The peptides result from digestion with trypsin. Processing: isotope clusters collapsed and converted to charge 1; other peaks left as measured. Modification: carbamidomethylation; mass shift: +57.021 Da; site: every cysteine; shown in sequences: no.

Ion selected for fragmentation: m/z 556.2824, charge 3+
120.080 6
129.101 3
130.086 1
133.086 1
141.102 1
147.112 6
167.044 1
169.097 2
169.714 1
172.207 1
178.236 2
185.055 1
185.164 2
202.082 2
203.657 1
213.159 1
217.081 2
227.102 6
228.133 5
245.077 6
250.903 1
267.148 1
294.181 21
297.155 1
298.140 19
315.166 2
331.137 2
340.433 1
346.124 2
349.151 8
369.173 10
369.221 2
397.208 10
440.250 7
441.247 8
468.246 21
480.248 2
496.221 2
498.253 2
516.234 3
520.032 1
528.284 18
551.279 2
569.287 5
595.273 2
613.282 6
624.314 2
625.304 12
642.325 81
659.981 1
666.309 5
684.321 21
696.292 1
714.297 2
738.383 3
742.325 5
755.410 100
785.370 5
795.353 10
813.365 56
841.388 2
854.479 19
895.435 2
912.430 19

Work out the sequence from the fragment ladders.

For precursor m/z 556.2824 and charge 3+: neutral mass 1665.825 Da.

y series, read from the C-terminus, beginning at water plus a proton (19.018):
y1 147.112: +128.094 = K
y2 294.181: +147.069 = F
y3 441.247: +147.066 = F
y4 528.284: +87.037 = S
y5 642.325: +114.041 = N
y6 755.410: +113.085 = L/I
y7 854.479: +99.069 = V
What is left from the last y ion to MH+: 812.35 = unidentified residues

b series (read from the N-terminus; start 1.007, a proton):
b2 169.097: +168.090 = a gap (could be A + P, in either order)
b3 298.140: +129.043 = E
b4 369.173: +71.033 = A
b5 468.246: +99.073 = V
b6 569.287: +101.041 = T
b7 684.321: +115.034 = D
b8 813.365: +129.044 = E
b9 912.430: +99.065 = V

That gives <168.090>EAVTDEVLNSFFK; these steps do not settle the rest. I and L are not distinguished.

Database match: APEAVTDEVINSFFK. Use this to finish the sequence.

AP accounts for the 168.090 gap (calc. 168.090).
Total: 1665.825 Da calculated, 1665.825 Da from the precursor.

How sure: confident, 98%
Labelled peaks: F immonium 120.080, y1-H2O 129.101, y1-NH3 130.086, a2 141.102, y1 147.112, b2 169.097, internal VI-CO 185.164, internal NS 202.082, internal VI 213.159, internal TD 217.081, internal PE 227.102, internal IN 228.133, internal DE 245.077, y2 294.181, internal INS-H2O 297.155, b3 298.140, internal INS 315.166, internal TDE 346.124, internal NSF 349.151, b4 369.173, internal PEAV 397.208, a5 440.250, y3 441.247, b5 468.246, internal NSFF 496.221, internal PEAVT 498.253, y4 528.284, b6-H2O 551.279, b6 569.287, internal PEAVTD 613.282, y5-H2O 624.314, y5-NH3 625.304, y5 642.325, b7-H2O 666.309, b7 684.321, y6-NH3 738.383, y6 755.410, a8 785.370, b8-H2O 795.353, b8 813.365, y7 854.479, b9 912.430